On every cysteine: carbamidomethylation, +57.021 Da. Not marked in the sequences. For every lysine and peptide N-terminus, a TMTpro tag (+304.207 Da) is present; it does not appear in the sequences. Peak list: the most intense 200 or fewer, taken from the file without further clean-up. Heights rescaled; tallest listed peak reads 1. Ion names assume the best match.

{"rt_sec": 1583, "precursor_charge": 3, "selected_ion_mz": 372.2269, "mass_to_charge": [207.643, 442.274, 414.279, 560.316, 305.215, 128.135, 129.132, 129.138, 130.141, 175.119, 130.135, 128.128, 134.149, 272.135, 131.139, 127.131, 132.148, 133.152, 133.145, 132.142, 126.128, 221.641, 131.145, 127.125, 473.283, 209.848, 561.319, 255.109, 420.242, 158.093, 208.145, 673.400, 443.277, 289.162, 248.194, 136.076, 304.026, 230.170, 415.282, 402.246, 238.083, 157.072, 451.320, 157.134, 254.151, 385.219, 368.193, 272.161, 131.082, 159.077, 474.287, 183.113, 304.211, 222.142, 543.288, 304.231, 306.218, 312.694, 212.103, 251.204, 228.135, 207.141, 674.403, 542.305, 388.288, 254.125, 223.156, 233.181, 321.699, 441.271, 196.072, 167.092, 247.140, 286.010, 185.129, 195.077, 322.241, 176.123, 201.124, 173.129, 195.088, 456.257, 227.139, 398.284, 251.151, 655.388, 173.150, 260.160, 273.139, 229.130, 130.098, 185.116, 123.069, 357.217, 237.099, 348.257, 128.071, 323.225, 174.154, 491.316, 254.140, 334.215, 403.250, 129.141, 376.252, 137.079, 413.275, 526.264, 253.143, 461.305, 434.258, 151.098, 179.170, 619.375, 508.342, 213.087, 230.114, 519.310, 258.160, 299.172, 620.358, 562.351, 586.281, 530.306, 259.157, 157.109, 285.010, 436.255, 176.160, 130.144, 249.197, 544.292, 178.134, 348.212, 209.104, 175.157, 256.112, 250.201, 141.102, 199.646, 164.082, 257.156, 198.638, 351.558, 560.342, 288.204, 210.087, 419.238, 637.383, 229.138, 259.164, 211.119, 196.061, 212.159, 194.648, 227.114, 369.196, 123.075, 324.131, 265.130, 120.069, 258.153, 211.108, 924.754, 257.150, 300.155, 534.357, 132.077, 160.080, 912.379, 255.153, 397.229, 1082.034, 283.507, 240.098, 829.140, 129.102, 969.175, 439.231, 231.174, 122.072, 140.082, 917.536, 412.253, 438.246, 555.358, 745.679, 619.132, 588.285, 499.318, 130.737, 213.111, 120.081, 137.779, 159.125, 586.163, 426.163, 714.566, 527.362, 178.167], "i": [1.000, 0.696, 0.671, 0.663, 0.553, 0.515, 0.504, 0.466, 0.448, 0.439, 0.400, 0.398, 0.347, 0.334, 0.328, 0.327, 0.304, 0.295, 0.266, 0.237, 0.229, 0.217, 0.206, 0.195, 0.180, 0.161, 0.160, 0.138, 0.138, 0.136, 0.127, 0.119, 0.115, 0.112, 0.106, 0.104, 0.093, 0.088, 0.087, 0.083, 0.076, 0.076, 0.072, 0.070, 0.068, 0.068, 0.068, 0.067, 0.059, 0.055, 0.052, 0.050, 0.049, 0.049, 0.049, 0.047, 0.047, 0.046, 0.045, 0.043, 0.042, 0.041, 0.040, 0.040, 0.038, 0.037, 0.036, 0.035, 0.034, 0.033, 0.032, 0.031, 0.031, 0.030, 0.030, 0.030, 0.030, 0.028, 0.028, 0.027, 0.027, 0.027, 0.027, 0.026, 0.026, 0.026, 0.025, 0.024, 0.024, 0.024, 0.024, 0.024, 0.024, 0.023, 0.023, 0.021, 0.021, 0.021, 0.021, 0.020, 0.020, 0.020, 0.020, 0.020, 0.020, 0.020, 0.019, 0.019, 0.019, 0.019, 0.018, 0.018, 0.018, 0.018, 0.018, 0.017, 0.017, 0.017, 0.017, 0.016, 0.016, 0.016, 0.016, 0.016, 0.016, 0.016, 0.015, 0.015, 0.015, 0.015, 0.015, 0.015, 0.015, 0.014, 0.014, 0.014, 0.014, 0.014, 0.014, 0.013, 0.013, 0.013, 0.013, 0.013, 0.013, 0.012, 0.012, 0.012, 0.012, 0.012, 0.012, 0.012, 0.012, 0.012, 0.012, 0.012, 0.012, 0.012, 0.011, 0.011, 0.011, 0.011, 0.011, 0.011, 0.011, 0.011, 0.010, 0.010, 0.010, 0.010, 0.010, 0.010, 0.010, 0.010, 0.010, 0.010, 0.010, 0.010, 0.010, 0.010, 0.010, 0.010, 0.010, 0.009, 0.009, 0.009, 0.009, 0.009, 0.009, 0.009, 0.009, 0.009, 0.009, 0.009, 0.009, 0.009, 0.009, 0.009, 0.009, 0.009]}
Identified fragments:
mz,ion
175.12,y_1 +R
289.16,y_2 +N
402.25,y_3 +I
473.28,y_4 +A
560.32,y_5 +S
673.40,y_6 +I
442.27,b_1 +H
221.64,b_1^2+
555.36,b_2 +I
321.70,b_3^2+ +S
357.22,b_4^2+ +A
157.11,y_1-H2O
158.09,y_1-NH3
272.14,y_2-NH3
385.22,y_3-NH3
456.26,y_4-NH3
542.31,y_5-H2O
543.29,y_5-NH3
655.39,y_6-H2O
312.69,b_3-H2O^2+
348.21,b_4-H2O^2+
414.28,a_1
527.36,a_2
131.08,int SA-CO
157.13,int AI-CO
159.08,int SA
173.13,int IS-CO
183.11,int IS-H2O
185.13,int AI
201.12,int IS
228.14,int IN
254.15,int ISA-H2O
272.16,int ISA
299.17,int AIN
305.22,intact tag
126.13,reporter
127.13,reporter
127.13,reporter
128.13,reporter
128.14,reporter
129.13,reporter
129.14,reporter
129.14,reporter
130.14,reporter
130.14,reporter
130.14,reporter
131.14,reporter
131.15,reporter
132.14,reporter
132.15,reporter
133.15,reporter
133.15,reporter
134.15,reporter
160.08,int SA 13C
176.12,y_1 13C
222.14,b_1^2+ 13C
229.14,int IN 13C
255.15,int ISA-H2O 13C
273.14,y_2-NH3 13C
306.22,intact tag 13C
403.25,y_3 13C
415.28,a_1 13C
443.28,b_1 13C
474.29,y_4 13C
544.29,y_5-NH3 13C
561.32,y_5 13C
674.40,y_6 13C
Leading candidate: HISAINR
Conf.: high, 99%
Formula: C42[13C]7H84N14[15N]2O13
Theoretical neutral mass: 1113.6579 Da
Precursor mass error: +0.8 ppm
Bond coverage: 6 of 6
From protein: Urocanate hydratase (Uroc1, D3ZIC2)
Observed mass: 1113.659 Da
Order not fixed by the main ion series: none

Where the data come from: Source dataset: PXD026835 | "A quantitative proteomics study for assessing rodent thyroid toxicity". Species: Rattus norvegicus. Conditions of this sample: strain: Wistar (RjHan:WI), male; material: liver; fraction: 1. Protease: trypsin. The mass spectrometer used was Q Exactive HF, with HCD as the fragmentation method.